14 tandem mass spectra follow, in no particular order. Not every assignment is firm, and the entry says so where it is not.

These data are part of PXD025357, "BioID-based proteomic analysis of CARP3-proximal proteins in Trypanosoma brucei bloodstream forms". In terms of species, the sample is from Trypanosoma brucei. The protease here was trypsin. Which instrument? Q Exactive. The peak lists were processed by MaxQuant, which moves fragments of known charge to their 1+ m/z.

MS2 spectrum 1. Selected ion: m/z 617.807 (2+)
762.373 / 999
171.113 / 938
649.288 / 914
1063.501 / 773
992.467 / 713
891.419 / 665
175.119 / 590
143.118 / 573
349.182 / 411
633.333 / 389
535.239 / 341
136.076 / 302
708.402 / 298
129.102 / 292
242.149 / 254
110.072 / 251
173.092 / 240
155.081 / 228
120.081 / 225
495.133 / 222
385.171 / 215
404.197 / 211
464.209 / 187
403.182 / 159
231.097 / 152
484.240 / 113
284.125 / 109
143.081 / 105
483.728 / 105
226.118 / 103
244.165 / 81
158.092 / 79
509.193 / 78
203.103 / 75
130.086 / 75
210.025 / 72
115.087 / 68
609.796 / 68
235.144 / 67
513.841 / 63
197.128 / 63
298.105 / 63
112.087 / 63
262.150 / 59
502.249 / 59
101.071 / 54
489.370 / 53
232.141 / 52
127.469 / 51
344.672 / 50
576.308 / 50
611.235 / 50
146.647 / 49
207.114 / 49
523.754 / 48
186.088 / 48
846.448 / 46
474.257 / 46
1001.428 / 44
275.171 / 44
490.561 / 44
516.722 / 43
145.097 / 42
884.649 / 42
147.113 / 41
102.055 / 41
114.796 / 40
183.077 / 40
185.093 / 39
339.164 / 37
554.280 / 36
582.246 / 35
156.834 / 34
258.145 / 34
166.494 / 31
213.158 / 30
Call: VAATELNADSSR as its M+1 isotope
Certainty: high, 99%
Modifications: none
Theoretical neutral mass: 1232.5997 Da
Cleavages seen: 9 of 11
Ion assignments:
mz,ion
102.055,immonium E
112.087,immonium R-NH3
115.087,internal AA-CO
143.081,internal AA
143.118,a(2)
145.097,internal AT-CO
155.081,internal AT-H2O
158.092,y(1)-NH3
171.113,b(2)
173.092,internal AT
175.119,y(1)
186.088,internal NA
203.103,internal TE-CO
231.097,internal TE
242.149,b(3)
262.150,y(2)
349.182,y(3)
464.209,y(4)
649.288,y(6)
762.373,y(7)
891.419,y(8)
992.467,y(9)
1063.501,y(10)

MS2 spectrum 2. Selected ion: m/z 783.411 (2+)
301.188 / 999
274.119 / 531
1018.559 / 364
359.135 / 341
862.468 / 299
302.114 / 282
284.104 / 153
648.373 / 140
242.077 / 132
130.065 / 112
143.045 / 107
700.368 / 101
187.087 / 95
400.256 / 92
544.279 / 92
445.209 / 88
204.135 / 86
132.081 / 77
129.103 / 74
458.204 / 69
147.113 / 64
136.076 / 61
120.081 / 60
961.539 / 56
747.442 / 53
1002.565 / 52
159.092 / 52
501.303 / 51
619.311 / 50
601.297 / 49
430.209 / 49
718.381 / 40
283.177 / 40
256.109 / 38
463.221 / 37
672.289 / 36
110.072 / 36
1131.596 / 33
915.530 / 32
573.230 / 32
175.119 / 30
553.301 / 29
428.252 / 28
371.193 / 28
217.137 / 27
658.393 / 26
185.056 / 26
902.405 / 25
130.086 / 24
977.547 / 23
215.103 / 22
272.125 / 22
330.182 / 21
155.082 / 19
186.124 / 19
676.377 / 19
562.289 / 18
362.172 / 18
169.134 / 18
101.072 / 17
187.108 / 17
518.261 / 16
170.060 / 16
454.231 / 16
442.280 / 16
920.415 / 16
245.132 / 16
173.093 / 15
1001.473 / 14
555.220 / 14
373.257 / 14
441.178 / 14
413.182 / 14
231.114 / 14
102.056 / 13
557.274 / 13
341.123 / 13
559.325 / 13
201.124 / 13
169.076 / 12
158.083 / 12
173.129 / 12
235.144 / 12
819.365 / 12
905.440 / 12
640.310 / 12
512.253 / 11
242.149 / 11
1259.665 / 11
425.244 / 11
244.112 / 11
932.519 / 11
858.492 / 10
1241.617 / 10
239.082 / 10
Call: unassigned

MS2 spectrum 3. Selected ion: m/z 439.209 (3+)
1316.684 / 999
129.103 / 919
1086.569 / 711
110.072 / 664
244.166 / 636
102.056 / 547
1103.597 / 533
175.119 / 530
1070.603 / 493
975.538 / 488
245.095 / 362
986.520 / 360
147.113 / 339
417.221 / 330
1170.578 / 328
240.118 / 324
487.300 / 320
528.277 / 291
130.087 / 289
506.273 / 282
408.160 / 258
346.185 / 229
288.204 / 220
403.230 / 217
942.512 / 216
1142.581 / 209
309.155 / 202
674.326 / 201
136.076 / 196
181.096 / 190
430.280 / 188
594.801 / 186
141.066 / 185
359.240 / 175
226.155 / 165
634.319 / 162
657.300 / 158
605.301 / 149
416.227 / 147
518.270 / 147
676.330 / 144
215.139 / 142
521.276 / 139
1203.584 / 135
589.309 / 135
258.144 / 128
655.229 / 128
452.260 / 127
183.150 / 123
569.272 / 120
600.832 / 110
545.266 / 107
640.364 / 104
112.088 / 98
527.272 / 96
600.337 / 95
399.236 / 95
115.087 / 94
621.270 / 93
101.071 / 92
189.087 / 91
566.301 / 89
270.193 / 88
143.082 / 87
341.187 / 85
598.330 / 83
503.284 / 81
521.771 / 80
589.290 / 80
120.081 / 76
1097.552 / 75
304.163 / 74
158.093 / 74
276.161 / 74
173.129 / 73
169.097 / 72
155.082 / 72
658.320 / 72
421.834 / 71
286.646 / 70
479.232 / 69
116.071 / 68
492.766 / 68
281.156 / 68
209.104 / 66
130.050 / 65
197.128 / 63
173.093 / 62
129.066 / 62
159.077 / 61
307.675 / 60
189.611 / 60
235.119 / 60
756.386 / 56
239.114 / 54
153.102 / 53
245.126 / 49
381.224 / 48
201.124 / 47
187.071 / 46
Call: PM[Oxidation]YVNENAHPK
Certainty: fairly high, 95%
Modifications: oxidation on M2
Theoretical neutral mass: 1314.6027 Da
Cleavages seen: 8 of 10
Ion assignments:
mz,ion
102.056,immonium E
110.072,immonium H
129.103,y(1)-H2O
130.087,y(1)-NH3
136.076,immonium Y
147.113,y(1)
181.096,b(2)-CH4SO
226.155,y(2)-H2O
244.166,y(2)
245.095,b(2)
381.224,y(3)
408.160,b(3)
452.260,y(4)
566.301,y(5)
621.270,b(5)

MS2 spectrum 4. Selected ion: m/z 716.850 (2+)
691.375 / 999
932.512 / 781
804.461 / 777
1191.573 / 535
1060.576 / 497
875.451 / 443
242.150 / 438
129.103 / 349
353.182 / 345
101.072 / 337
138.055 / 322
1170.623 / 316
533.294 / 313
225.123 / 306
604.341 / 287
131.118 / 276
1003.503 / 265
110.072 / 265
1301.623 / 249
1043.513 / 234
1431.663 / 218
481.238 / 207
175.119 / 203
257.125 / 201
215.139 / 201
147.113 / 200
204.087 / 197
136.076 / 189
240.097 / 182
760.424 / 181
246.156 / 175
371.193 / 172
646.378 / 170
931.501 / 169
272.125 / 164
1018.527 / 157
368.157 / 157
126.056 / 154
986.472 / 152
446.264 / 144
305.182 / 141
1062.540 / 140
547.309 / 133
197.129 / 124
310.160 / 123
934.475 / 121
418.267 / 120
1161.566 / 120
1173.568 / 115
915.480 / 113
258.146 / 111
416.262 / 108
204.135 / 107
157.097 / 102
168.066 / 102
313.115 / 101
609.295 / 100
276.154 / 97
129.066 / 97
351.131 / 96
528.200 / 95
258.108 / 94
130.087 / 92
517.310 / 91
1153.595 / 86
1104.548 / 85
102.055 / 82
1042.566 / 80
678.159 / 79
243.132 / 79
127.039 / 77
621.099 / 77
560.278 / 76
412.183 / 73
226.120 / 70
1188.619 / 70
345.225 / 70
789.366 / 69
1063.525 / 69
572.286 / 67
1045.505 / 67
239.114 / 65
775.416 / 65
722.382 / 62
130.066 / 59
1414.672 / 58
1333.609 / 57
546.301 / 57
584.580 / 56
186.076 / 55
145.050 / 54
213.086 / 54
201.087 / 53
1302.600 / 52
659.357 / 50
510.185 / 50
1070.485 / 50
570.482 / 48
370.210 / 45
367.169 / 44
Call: VGDGTQDNLSGLEK
Certainty: medium, 75%
Ion assignments:
mz,ion
101.072,immonium Q
102.055,immonium E
129.103,a(2)
130.087,y(1)-NH3
147.113,y(1)
157.097,b(2)
258.146,y(2)-H2O
272.125,b(3)
276.154,y(2)
412.183,b(5)-H2O
446.264,y(4)
533.294,y(5)
572.286,y(11)-H2O++
646.378,y(6)
760.424,y(7)
875.451,y(8)
986.472,y(9)-NH3
1003.503,y(9)
1104.548,y(10)
1161.566,y(11)
1333.609,y(13)

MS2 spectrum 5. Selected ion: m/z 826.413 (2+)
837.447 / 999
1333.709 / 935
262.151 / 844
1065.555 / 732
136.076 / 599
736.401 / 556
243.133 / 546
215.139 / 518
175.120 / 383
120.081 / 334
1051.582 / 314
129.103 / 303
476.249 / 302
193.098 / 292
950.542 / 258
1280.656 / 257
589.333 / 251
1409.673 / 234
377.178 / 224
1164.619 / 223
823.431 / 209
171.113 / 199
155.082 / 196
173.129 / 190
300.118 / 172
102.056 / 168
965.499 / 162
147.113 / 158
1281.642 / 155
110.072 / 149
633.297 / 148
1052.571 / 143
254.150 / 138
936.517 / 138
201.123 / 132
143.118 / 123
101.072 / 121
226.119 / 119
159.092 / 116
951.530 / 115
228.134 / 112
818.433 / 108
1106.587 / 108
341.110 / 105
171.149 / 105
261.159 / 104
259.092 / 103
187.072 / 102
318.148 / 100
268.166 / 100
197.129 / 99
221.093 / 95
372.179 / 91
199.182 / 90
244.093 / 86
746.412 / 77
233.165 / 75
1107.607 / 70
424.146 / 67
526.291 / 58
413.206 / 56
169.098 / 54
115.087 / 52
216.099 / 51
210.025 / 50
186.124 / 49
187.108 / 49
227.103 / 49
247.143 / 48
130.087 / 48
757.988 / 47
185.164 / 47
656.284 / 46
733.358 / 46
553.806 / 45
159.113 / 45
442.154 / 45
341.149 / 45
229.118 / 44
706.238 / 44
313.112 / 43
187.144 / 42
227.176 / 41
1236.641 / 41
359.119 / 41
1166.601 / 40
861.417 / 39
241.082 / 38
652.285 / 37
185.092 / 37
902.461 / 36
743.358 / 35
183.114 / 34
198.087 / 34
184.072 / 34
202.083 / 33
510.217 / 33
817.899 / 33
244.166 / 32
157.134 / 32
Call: IEENN[Deamidated]TLTFIVDSR
Certainty: fairly high, 95%
Alternatives: IEEN[Deamidated]NTLTFIVDSR, very low, 5%
Modifications: deamidation on N5
Theoretical neutral mass: 1650.8101 Da
Cleavages seen: 12 of 13
Ion assignments (first sequence):
mz,ion
102.056,immonium E
120.081,immonium F
175.120,y(1)
215.139,a(2)
243.133,b(2)
262.151,y(2)
341.110,internal ENN[Deamidated]-H2O
359.119,internal ENN[Deamidated]
372.179,b(3)
377.178,y(3)
476.249,y(4)
526.291,y(9)++
589.333,y(5)
736.401,y(6)
817.899,p-NH3++
837.447,y(7)
950.542,y(8)
1051.582,y(9)
1166.601,y(10)
1280.656,y(11)
1409.673,y(12)

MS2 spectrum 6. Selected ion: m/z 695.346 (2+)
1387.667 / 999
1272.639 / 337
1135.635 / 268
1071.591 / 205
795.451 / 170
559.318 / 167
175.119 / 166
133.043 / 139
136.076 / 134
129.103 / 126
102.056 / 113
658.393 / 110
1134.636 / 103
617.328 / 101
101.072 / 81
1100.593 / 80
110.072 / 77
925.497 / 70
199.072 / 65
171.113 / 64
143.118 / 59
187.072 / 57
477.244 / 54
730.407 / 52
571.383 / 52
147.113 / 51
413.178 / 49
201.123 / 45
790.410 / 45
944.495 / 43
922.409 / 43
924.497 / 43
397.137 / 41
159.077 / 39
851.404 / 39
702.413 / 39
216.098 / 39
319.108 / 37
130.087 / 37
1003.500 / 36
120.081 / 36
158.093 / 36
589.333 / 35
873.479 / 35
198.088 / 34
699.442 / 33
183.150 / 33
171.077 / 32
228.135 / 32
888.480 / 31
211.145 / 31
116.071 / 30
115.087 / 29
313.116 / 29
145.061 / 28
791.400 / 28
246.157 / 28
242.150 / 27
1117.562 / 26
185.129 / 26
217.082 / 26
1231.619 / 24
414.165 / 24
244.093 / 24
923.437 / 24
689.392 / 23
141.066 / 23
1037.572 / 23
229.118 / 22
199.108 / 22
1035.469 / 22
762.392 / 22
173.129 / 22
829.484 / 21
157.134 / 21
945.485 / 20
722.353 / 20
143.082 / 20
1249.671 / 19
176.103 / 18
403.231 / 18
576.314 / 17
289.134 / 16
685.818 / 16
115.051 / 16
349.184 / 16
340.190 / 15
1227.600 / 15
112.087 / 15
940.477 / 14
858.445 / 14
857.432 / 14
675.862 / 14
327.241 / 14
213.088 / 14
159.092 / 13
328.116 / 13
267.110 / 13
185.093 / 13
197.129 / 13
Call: TGC[Carbamidomethyl]PTC[Propionamide]GAPLTLK
Certainty: low, 40%
Ion assignments:
mz,ion
129.103,y(1)-H2O
130.087,y(1)-NH3
133.043,immonium C(cam)
141.066,b(2)-H2O
147.113,y(1)
159.077,b(2)
319.108,b(3)
571.383,y(5)
699.442,y(7)
1071.591,y(10)
1231.619,y(11)

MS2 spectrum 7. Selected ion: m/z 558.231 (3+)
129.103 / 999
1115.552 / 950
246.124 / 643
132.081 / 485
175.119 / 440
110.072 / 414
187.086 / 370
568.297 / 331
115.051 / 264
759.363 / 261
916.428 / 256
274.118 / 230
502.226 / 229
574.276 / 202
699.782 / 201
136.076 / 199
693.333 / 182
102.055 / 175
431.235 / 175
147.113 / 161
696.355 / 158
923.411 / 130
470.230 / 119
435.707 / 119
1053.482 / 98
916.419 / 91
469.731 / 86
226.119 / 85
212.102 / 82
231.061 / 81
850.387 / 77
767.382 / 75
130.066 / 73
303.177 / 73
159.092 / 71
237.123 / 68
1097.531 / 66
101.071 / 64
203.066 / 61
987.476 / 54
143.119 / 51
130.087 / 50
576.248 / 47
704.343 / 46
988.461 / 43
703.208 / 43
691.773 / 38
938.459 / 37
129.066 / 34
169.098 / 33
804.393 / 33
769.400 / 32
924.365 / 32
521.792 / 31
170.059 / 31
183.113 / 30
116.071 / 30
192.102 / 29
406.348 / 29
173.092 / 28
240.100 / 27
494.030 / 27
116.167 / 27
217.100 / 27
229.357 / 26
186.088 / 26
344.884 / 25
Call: SWDDDDGNAQHQQR as its M+1 isotope
Certainty: high, 99%
Modifications: none
Theoretical neutral mass: 1670.6669 Da
Cleavages seen: 9 of 13
Ion assignments:
mz,ion
101.071,immonium Q
110.072,immonium H
159.092,immonium W
175.119,y(1)
246.124,a(2)
274.118,b(2)
303.177,y(2)
431.235,y(3)
469.731,y(8)++
470.230,y(8)++ M+1
568.297,y(4)
576.248,y(10)-NH3++
696.355,y(5)
699.782,y(12)++
767.382,y(6)
938.459,y(8)
1053.482,y(9)

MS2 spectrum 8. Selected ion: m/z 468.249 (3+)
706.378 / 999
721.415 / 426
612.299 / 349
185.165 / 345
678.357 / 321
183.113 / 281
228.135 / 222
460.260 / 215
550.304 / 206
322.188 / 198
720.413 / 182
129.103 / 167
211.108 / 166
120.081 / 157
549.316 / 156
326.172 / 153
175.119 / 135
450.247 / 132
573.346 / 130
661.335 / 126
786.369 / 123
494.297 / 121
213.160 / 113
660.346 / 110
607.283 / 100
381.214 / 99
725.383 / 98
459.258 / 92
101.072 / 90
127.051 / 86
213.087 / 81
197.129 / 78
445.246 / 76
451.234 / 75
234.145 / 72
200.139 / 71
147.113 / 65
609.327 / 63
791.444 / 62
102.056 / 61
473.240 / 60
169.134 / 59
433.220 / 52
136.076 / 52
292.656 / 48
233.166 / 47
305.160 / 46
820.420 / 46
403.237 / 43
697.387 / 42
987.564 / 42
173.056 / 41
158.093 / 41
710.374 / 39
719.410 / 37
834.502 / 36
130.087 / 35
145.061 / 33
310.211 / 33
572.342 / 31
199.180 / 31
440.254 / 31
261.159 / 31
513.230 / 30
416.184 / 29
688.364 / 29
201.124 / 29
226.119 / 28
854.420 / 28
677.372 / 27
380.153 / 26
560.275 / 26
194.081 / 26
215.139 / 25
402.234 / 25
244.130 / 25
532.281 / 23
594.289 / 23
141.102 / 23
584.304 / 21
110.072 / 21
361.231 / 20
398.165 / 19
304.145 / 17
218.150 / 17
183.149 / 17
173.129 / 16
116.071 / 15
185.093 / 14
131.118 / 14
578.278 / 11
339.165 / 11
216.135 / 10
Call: GDDKPVIQ[Deamidated]VQFR
Certainty: medium, 80%
Alternatives: GDDKPVIQVQ[Deamidated]FR, very low, 20%
Ion assignments (first sequence):
mz,ion
101.072,immonium Q
120.081,immonium F
145.061,a(2)
158.093,y(1)-NH3
173.056,b(2)
175.119,y(1)
305.160,y(2)-NH3
310.211,internal PVI
322.188,y(2)
398.165,b(4)-H2O
433.220,y(3)-NH3
440.254,internal DKPV
450.247,y(3)
513.230,b(5)
549.316,y(4)
584.304,a(6)
594.289,b(6)-H2O
612.299,b(6)
661.335,y(5)-NH3
678.357,y(5)
697.387,a(7)
725.383,b(7)
791.444,y(6)
854.420,b(8)
987.564,y(8)

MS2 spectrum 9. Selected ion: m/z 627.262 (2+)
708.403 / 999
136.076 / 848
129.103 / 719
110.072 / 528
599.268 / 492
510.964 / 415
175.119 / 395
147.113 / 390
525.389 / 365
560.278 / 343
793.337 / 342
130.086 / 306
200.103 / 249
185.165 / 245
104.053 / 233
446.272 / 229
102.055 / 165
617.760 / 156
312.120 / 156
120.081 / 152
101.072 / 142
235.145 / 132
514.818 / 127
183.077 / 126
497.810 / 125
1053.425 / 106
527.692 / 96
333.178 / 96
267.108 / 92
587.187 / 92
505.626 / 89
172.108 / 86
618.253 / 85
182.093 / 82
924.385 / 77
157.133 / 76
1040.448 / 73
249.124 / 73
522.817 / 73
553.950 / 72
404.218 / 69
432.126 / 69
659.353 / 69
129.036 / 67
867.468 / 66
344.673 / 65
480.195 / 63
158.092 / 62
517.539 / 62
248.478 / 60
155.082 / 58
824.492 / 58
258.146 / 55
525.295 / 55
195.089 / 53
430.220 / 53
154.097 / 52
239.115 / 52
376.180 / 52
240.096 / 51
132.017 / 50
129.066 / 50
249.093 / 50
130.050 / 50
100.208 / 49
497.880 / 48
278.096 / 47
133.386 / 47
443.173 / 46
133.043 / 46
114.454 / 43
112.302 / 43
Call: QAEMMEEAGEK as its M+1 isotope
Certainty: high, 99%
Modifications: none
Theoretical neutral mass: 1251.5111 Da
Cleavages seen: 6 of 10
Ion assignments:
mz,ion
101.072,a(1)
102.055,immonium E
104.053,immonium M
129.103,y(1)-H2O
130.086,y(1)-NH3
147.113,y(1)
172.108,a(2)
182.093,b(2)-H2O
183.077,b(2)-NH3
200.103,b(2)
258.146,y(2)-H2O
312.120,b(3)-NH3
333.178,y(3)
404.218,y(4)
617.760,p-H2O++
618.253,p-NH3++
793.337,y(7)
924.385,y(8)
1053.425,y(9)

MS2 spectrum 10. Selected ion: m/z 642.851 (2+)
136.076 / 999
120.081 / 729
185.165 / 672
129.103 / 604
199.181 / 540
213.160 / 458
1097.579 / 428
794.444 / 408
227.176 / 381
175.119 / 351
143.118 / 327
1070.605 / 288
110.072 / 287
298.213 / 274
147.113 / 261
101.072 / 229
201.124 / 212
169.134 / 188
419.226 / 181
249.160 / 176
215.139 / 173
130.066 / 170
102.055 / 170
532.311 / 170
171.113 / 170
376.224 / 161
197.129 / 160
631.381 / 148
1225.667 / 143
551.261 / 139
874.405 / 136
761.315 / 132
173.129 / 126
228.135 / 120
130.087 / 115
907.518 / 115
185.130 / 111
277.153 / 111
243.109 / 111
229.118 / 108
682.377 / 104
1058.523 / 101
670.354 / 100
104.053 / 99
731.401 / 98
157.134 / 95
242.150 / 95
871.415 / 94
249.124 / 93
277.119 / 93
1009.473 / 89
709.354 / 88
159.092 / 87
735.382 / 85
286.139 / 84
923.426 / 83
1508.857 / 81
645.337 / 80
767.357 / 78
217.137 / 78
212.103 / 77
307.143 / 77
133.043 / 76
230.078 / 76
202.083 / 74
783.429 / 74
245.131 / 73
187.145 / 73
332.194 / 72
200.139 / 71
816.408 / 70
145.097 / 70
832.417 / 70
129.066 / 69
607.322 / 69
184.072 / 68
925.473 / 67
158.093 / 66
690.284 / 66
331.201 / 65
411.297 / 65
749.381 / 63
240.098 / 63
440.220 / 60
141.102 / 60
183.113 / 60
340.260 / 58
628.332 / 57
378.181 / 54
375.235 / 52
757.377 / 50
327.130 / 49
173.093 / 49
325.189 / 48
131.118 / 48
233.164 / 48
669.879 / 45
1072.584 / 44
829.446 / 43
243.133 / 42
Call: LIALLANGEFHS
Certainty: medium, 75%
Ion assignments:
mz,ion
102.055,immonium E
110.072,immonium H
120.081,immonium F
199.181,a(2)
227.176,b(2)
243.109,y(2)
298.213,b(3)
411.297,b(4)
690.284,y(6)
761.315,y(7)
874.405,y(8)
1058.523,y(10)

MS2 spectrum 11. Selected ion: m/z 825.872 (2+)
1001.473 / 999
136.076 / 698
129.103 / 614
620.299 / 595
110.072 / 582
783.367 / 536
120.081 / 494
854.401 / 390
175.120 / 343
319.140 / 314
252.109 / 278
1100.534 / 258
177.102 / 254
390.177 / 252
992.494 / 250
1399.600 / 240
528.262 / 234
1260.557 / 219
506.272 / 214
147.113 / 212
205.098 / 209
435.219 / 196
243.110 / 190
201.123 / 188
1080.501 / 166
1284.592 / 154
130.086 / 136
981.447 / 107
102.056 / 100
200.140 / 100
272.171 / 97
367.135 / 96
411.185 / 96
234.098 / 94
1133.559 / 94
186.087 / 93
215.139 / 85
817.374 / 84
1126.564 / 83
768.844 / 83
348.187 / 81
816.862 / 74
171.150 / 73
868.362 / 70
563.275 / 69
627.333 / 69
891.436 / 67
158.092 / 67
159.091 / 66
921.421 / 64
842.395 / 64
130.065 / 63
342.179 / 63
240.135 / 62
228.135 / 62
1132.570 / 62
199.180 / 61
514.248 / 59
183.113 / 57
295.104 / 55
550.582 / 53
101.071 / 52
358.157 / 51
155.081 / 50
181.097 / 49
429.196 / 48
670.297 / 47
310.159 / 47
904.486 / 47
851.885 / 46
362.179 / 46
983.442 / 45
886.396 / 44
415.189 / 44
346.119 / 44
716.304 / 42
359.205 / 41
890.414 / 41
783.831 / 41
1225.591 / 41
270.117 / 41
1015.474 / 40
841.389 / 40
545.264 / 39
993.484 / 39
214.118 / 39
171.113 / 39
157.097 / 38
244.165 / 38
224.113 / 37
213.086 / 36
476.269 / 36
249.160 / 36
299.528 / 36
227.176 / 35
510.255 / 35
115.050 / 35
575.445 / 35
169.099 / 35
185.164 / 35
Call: GFNAC[Carbamidomethyl]VFAYGQSGSGK as its M+1 isotope
Certainty: high, 99%
Modifications: carbamidomethylation on C5
Theoretical neutral mass: 1648.7304 Da
Cleavages seen: 12 of 15
Ion assignments:
mz,ion
101.071,immonium Q
120.081,immonium F
129.103,y(1)-H2O
130.086,y(1)-NH3
136.076,immonium Y
147.113,y(1)
158.092,internal NA-CO
177.102,a(2)
186.087,internal NA
205.098,b(2)
319.140,b(3)
346.119,internal NAC[Carbamidomethyl]
348.187,y(4)
362.179,a(4)
390.177,b(4)
435.219,y(5)
545.264,y(6)-H2O
563.275,y(6)
620.299,y(7)
783.367,y(8)
816.862,p-NH3++
854.401,y(9)
1001.473,y(10)
1100.534,y(11)
1260.557,y(12)

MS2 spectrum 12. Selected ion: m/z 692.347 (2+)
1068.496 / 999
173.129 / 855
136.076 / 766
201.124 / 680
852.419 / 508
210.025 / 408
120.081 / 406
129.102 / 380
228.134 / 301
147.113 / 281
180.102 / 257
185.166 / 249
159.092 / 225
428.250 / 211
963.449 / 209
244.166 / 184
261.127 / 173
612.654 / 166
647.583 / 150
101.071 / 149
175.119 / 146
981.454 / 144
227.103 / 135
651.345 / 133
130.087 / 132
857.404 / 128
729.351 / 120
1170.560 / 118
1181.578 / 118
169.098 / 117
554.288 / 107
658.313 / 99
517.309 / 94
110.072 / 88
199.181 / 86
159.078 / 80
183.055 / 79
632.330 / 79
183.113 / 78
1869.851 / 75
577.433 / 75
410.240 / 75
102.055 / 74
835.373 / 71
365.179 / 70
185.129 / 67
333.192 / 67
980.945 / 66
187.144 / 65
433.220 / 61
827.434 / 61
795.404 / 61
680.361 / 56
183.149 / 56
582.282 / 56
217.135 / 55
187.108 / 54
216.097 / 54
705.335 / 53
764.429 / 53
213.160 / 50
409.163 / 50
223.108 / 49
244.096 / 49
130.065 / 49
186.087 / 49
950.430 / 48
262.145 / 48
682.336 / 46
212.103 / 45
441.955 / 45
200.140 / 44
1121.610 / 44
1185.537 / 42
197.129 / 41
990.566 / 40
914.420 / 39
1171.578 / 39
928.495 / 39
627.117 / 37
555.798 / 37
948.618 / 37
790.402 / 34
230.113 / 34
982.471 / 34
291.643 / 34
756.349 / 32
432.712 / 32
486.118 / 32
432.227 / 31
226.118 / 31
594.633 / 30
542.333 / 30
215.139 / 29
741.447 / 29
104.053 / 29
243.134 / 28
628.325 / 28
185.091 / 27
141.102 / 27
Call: SLISEGYDALTGR as its M+2 isotope
Certainty: fairly high, 90%
Modifications: none
Theoretical neutral mass: 1380.6885 Da
Cleavages seen: 9 of 12
Ion assignments:
mz,ion
102.055,immonium E
136.076,immonium Y
173.129,a(2)
175.119,y(1)
183.113,b(2)-H2O
201.124,b(2)
333.192,y(3)
517.309,y(5)
582.282,y(11)-H2O++
632.330,y(6)
682.336,p-H2O++
795.404,y(7)
852.419,y(8)
963.449,y(9)-H2O
981.454,y(9)
1068.496,y(10)
1181.578,y(11)

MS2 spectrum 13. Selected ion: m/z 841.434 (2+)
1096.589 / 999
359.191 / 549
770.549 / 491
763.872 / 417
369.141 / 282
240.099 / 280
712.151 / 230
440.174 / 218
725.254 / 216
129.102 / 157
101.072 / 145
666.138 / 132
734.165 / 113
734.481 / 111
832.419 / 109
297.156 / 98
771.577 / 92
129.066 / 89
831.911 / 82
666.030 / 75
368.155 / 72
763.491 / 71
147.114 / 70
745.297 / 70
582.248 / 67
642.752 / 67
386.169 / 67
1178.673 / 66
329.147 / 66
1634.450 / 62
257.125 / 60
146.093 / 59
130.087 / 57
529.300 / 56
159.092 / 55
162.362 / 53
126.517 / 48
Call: QQEAQPAQAVTGLPDK as its M+1 isotope
Certainty: fairly high, 90%
Modifications: none
Theoretical neutral mass: 1679.8479 Da
Cleavages seen: 6 of 15
Ion assignments:
mz,ion
101.072,a(1)
129.102,y(1)-H2O
130.087,y(1)-NH3
147.114,y(1)
240.099,b(2)-NH3
257.125,b(2)
297.156,internal AQP
329.147,internal QEA
359.191,y(3)
368.155,b(3)-H2O
369.141,b(3)-NH3
386.169,b(3)
440.174,b(4)-NH3
529.300,y(5)
832.419,p-NH3++
1096.589,y(11)

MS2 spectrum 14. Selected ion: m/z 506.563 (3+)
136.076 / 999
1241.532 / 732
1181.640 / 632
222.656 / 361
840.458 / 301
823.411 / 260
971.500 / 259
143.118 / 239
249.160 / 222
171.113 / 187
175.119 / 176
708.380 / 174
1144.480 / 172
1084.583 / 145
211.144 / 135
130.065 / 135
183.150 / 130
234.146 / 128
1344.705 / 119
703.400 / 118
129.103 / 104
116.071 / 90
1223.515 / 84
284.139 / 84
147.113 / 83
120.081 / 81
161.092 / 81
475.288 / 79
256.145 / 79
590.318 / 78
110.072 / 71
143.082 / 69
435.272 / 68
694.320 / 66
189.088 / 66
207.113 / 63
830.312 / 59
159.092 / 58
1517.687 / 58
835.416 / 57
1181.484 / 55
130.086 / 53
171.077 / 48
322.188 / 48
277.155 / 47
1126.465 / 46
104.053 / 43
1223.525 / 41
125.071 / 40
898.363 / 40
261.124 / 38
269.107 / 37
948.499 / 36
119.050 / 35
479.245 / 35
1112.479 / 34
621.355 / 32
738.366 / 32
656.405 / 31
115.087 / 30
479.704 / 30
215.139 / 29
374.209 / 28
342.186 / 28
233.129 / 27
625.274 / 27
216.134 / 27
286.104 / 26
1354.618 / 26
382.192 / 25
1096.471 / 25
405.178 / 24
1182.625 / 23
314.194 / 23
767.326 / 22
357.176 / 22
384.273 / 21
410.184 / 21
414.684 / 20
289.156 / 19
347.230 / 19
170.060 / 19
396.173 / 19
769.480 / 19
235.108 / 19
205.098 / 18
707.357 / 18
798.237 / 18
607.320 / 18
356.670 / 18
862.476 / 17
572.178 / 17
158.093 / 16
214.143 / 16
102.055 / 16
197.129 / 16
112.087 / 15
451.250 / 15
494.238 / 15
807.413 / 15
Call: YLPWMDEDIRR with an aluminium ion in place of three protons (+23.958 Da); the site is not settled
Certainty: fairly high, 90%
Ion assignments:
mz,ion
102.055,immonium E
104.053,immonium M
112.087,immonium R-NH3
136.076,immonium Y
158.093,y(1)-NH3
159.092,immonium W
175.119,y(1)
214.143,y(3)-NH3++
222.656,y(3)++
249.160,a(2)
277.155,b(2)
314.194,y(2)-NH3
374.209,b(3)
405.178,y(6)-H2O++
479.704,y(7)++
798.237,internal PWMD[Cation:Al]ED
830.312,b(6)
1126.465,y(8)-H2O
1144.480,y(8)
1223.525,y(9)-H2O
1241.532,y(9)
1354.618,y(10)
1517.687,p